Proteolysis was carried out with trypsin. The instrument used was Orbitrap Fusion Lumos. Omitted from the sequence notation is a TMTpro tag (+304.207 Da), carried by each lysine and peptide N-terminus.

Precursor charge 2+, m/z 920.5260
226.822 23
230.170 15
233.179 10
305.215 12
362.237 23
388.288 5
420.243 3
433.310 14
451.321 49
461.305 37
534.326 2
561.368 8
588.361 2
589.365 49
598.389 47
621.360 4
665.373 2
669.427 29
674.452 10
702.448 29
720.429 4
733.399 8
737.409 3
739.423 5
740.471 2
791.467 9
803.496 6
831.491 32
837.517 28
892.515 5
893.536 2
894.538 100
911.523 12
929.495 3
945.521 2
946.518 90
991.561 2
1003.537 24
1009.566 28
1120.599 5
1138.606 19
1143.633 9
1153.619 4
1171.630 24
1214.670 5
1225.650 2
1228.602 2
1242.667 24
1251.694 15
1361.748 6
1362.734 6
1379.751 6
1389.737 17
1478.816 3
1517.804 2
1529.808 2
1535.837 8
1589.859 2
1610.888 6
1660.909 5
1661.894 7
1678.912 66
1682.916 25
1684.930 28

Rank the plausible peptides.
GVQLEDGPAAFK (very strong)

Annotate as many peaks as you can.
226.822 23 ?
230.170 15 ?
233.179 10 ?
305.215 12 tag ion
362.237 23 b(1)
388.288 5 ?
420.243 3 ?
433.310 14 a(2)
451.321 49 y(1)
461.305 37 b(2)
534.326 2 ?
561.368 8 a(3)
588.361 2 ?
589.365 49 b(3)
598.389 47 y(2)
621.360 4 ?
665.373 2 ?
669.427 29 y(3)
674.452 10 a(4)
702.448 29 b(4)
720.429 4 ?
733.399 8 ?
737.409 3 ?
739.423 5 ?
740.471 2 y(4)
791.467 9 ?
803.496 6 a(5)
831.491 32 b(5)
837.517 28 y(5)
892.515 5 ?
893.536 2 ?
894.538 100 y(6)
911.523 12 p-H2O²⁺
929.495 3 b(6)-NH3
945.521 2 ?
946.518 90 b(6)
991.561 2 y(7)-H2O
1003.537 24 b(7)
1009.566 28 y(7)
1120.599 5 y(8)-H2O
1138.606 19 y(8)
1143.633 9 a(9)
1153.619 4 b(9)-H2O
1171.630 24 b(9)
1214.670 5 a(10)
1225.650 2 b(10)-NH3
1228.602 2 ?
1242.667 24 b(10)
1251.694 15 y(9)
1361.748 6 y(10)-H2O
1362.734 6 y(10)-NH3
1379.751 6 y(10)
1389.737 17 b(11)
1478.816 3 y(11)
1517.804 2 ?
1529.808 2 ?
1535.837 8 ?
1589.859 2 ?
1610.888 6 ?
1660.909 5 ?
1661.894 7 ?
1678.912 66 ?
1682.916 25 ?
1684.930 28 ?

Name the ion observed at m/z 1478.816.
The peak at m/z 1478.816 comes from y(11), that is, the last 11 residues (VQLEDGPAAFK), charge 1+.

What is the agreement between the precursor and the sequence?
The expected m/z is 920.5266, making the error -0.7 ppm.

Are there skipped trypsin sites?
Count: 0.